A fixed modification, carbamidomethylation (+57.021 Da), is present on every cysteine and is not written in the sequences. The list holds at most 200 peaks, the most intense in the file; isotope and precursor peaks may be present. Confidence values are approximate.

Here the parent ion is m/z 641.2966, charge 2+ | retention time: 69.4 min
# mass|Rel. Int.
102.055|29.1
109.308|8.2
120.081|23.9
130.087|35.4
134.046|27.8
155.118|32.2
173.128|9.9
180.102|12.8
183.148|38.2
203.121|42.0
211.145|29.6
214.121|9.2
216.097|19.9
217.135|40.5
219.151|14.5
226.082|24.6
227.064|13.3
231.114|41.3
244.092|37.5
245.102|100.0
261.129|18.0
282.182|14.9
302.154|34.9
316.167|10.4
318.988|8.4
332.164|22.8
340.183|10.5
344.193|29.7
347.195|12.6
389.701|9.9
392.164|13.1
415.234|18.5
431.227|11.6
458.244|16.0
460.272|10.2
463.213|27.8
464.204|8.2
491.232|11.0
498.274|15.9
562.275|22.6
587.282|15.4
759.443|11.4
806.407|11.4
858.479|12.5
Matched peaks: 203.121: a2 | 231.114: b2 | 302.154: b3 | 102.055: Imm-E | 134.046: y1 | 120.081: Imm-F | 332.164: internal ALM[Oxidation] | 562.275: b5 | 415.234: b4 | 458.244: internal PFVN | 498.274: b5-CH4SO | 587.282: internal PFVNE | 392.164: internal M[Oxidation]PF | 806.407: b7 | 491.232: internal M[Oxidation]PFV | 316.167: internal MAL
Peptide candidates:
  VMALM[Oxidation]PFVNED | firm, 99%
Modifications: oxidation on M5
Monoisotopic mass: 1280.5781 Da
Intensity explained: 37%
Cleavages seen: 6 of 10
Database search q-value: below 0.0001
Residues whose order the peaks leave open: V1-M2, P6-F7, V8-E10

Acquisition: The study's record names Streptococcus pneumoniae TIGR4 and Streptococcus pneumoniae D39. Sample details: strain: D39; genotype: wild type; material: cell lysate; extract: size-exclusion fractions 4-5, >10 kDa, SDS-PAGE band. Digestion enzyme: trypsin. The instrument in this experiment was Q Exactive HF.